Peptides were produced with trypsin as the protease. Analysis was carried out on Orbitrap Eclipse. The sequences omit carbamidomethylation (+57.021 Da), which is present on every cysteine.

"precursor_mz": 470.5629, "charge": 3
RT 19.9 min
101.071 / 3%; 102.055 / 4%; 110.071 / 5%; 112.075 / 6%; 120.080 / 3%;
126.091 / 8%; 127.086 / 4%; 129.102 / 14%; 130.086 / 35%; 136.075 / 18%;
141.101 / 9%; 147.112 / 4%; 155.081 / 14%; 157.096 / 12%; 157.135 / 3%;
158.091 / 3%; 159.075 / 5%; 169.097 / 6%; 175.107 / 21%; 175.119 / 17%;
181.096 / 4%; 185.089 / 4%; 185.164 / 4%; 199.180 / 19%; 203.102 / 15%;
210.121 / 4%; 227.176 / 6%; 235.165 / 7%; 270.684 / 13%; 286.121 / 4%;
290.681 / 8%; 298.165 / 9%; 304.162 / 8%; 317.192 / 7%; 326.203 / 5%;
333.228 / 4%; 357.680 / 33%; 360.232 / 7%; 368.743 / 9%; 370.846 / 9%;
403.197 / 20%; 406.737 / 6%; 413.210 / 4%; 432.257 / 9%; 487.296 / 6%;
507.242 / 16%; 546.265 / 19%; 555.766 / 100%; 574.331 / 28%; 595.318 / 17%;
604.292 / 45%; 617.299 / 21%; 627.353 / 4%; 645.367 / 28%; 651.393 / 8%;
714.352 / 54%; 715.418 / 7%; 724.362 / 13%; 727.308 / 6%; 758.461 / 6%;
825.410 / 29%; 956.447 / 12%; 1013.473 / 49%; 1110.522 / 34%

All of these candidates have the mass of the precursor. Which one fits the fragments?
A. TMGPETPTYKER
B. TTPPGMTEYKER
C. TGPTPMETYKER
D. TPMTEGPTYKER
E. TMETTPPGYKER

Select B (TTPPGMTEYKER). Per candidate, the matched b and y ions number 5 for A, 15 for B, 9 for C, 5 for D and 5 for E.

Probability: 99%
Fragment assignments: y9++ at 555.766, y8 at 1013.473, y10++ at 604.292, y9 at 1110.522, y6 at 825.410, a2 at 175.107, y10+++ at 403.197, Y immonium at 136.075, y4 at 595.318, y1 at 175.119, y8++ at 507.242, b2 at 203.102, PG internal at 155.081, y5 at 724.362, y7 at 956.447, y3 at 432.257, y4++ at 298.165, y9+++ at 370.846, y2 at 304.162, PGM internal at 286.121, b2-H2O at 185.089, y6++ at 413.210, PG-CO internal at 127.086, E immonium at 102.055, y1-NH3 at 158.091